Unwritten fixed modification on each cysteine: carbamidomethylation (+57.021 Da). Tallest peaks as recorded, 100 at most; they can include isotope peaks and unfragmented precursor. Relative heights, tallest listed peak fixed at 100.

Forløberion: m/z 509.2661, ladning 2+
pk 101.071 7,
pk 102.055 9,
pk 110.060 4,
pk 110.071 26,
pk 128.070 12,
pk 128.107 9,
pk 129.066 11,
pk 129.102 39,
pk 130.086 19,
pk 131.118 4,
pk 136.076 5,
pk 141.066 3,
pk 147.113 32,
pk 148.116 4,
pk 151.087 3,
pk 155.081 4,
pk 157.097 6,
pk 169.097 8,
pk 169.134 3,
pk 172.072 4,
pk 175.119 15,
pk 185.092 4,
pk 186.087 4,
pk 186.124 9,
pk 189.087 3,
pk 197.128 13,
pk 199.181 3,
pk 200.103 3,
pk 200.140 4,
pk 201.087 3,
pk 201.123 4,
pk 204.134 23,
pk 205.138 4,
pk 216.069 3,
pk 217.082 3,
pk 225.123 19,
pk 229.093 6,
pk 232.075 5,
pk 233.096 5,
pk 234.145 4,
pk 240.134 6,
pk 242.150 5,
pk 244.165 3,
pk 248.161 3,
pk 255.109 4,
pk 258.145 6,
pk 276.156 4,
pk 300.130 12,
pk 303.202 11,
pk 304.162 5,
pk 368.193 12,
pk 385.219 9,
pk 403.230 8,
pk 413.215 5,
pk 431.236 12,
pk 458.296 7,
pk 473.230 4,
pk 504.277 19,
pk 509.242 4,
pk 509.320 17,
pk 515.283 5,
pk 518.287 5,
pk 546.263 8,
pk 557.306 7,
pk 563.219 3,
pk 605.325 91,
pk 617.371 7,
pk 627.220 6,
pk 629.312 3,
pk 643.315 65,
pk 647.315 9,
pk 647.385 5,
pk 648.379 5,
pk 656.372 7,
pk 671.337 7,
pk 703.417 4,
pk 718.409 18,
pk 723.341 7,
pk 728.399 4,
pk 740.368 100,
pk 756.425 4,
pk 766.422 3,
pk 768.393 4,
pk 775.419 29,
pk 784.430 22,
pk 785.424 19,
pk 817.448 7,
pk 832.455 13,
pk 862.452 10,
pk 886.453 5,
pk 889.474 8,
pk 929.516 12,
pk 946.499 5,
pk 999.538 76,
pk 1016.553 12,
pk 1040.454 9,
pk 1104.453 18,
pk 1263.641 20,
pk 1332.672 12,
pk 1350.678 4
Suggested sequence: AGGNITTVER [high]
Modifications: none | Molecular formula: C41H72N14O16 | Theoretical neutral mass: 1016.5251 Da | Error: -7.3 ppm | Intensity explained: 21% | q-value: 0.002 | Observed mass: 1016.518 Da | Residues the ladder does not order: none
Ions assigned:
175.119: y1+
304.162: y2+
403.230: y3+
504.277: y4+
605.325: y5+
718.409: y6+
832.455: y7+
889.474: y8+
946.499: y9+
129.066: b2+
186.087: b3+
300.130: b4+
413.215: b5+
385.219: y3-H2O+
101.071: a2+
229.093: int. GGN
102.055: Imm-E

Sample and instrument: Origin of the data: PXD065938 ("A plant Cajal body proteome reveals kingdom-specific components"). The biological material was derived from Nicotiana benthamiana. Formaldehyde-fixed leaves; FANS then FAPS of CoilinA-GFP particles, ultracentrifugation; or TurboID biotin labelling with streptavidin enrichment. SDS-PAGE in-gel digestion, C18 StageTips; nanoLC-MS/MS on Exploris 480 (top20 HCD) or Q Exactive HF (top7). Sample details: material: leaf nuclear fractions and isolated Cajal bodies; extract: fluorescence-activated sorted nuclei and particles, crosslink reversed; method: label-free, Orbitrap Exploris 480, top20 HCD; pooled peak list. The digesting enzyme was trypsin. Where isotope peaks gave a fragment's charge, it was converted to its singly charged m/z.